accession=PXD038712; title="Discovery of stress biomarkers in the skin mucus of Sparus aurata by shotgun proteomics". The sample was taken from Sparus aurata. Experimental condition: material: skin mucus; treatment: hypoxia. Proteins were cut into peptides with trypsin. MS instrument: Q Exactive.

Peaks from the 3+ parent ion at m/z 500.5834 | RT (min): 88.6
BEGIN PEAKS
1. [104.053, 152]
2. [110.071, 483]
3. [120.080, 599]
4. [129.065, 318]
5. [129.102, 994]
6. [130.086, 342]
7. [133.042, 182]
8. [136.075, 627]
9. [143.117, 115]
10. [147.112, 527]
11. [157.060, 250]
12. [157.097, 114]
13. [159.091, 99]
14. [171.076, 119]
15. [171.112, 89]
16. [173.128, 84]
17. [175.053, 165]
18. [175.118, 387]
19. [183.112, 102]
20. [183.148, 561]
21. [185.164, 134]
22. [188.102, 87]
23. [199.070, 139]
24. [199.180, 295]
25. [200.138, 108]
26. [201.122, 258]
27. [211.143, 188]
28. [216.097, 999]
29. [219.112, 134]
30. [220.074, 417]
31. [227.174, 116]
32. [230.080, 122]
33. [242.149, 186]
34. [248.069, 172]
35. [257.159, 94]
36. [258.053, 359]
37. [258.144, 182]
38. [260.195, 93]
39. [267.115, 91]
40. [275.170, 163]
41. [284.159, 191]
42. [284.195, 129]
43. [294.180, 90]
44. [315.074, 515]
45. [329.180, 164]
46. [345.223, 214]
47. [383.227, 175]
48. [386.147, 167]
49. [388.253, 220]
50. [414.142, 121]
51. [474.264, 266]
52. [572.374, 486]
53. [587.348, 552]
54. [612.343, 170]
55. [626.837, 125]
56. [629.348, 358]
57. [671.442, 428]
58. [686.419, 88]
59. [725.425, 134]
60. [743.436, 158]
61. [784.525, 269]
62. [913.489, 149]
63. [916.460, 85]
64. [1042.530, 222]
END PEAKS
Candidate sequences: {"C[Carbamidomethyl]SPIEGMLSHQLK": 0.99}
Mods: carbamidomethylation on C1 | Formula: C63H106N18O20S2 | Calculated mass: 1498.7272 Da | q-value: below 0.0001 | From protein: Proliferation-associated 2G4, a (PA2G4, A0A671WCM6) | Residues: 177-189 | Residues the ladder does not order: C1-S2, P3-I4, G6-M7, S9-H10
Labelled peaks:
129.10,y1-H2O
147.11,y1
110.07,imm. H
220.07,a2
130.09,y1-NH3
1042.53,y9
388.25,y3
133.04,a1
248.07,b2
612.34,y5
104.05,imm. M
913.49,y8
725.43,y6
626.84,y11(2+)
260.20,y2